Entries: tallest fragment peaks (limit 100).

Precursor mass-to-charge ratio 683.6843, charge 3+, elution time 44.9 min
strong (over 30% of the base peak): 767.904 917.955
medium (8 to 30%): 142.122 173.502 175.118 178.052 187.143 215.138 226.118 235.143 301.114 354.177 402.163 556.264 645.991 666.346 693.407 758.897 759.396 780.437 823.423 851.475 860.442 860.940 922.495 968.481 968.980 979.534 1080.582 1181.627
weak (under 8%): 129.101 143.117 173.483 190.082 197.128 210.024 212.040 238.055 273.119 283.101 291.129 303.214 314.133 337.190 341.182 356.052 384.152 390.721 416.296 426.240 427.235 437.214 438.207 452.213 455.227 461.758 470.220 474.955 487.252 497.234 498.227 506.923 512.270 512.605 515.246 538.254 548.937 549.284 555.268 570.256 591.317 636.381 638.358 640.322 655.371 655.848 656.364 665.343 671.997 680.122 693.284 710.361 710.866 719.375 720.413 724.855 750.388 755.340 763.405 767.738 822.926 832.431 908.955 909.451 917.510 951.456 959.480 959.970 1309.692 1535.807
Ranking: {"ITN(deam)GQPQQTTGAASGGYIKR": "98%"}
Mods: deamidation on N3 | Monoisotopic mass: 2048.0287 Da | Error: +1.2 ppm | Bonds covered: 17 of 19 | Protein's organism: Mus musculus | Measured neutral mass: 2048.031 Da
Fragment ions:
767.904 y15 2+
917.955 y18 2+
780.437 y7
187.143 a2
979.534 y10
968.980 y19 2+ 13C
851.475 y8
215.138 b2
693.407 y6
1080.582 y11
968.481 y19 2+
860.940 y17 2+ 13C
759.396 y15-NH3 2+
645.991 y19 3+
301.114 int(N(deam)GQ)
1181.627 y12
226.118 int(QP)
402.163 int(TN(deam)GQ)
175.118 y1
860.442 y17 2+
823.423 y16-NH3 2+
354.177 int(QPQ)
758.897 y15-H2O 2+
1309.692 y13
515.246 b5
959.480 y19-H2O 2+
390.721 y7 2+
426.240 y8 2+
822.926 y16-H2O 2+
909.451 y18-NH3 2+
497.234 b5-H2O
710.866 y14-NH3 2+
959.970 y19-NH3 2+
487.252 a5
636.381 y5
303.214 y2
908.955 y18-H2O 2+
591.317 y12 2+
416.296 y3
455.227 int(PQQT)
273.119 int(ASGG)
719.375 y14 2+
951.456 b9-H2O
197.128 b2-H2O
710.361 y14-H2O 2+
461.758 y9 2+
763.405 y7-NH3

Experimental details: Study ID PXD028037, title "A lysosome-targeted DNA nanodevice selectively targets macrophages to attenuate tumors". Source organism: Mus musculus. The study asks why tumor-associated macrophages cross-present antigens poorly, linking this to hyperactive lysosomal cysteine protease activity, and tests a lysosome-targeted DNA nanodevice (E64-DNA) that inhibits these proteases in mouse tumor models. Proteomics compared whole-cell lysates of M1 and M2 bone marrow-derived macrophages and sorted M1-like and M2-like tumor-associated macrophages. Digestion enzyme: trypsin. Acquisition: HCD on Orbitrap Fusion Lumos.